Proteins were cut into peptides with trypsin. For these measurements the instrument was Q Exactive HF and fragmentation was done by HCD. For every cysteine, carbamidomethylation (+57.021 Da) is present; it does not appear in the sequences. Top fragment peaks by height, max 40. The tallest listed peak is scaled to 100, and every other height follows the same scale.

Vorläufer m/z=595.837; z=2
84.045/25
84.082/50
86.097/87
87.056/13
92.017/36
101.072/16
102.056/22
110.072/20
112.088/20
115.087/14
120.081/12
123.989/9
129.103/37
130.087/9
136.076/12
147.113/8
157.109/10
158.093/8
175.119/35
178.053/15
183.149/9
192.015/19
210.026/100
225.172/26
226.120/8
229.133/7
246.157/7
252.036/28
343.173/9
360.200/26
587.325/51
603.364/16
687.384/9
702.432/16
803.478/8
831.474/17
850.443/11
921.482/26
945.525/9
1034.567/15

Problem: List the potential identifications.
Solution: RIAYVVENAR
How sure: near certain, 99%

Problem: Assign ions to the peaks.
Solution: y1 at 175.119 | y2 at 246.157 | y3 at 360.200 | y6 at 687.384 | y7 at 850.443 | y8 at 921.482 | y9 at 1034.567 | b5 at 603.364 | b6 at 702.432 | b7 at 831.474 | b8 at 945.525 | y1-H2O at 157.109 | y1-NH3 at 158.093 | y2-NH3 at 229.133 | y3-NH3 at 343.173 | a7 at 803.478 | parent-NH3^2 at 587.325 | immonium E-H2O at 84.045 | immonium L/I at 86.097 | immonium N at 87.056 | immonium E at 102.056 | immonium R-NH3 at 112.088 | immonium Y at 136.076

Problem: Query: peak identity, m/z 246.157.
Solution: m/z 246.157 is due to y2, that is, the last 2 residues (AR), charge 1+.

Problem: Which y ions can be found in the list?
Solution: y1, y2, y3, y6, y7, y8 and y9.

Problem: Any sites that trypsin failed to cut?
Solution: The enzyme failed to cut after R1, giving a count of 1.

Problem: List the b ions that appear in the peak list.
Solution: b5, b6, b7 and b8.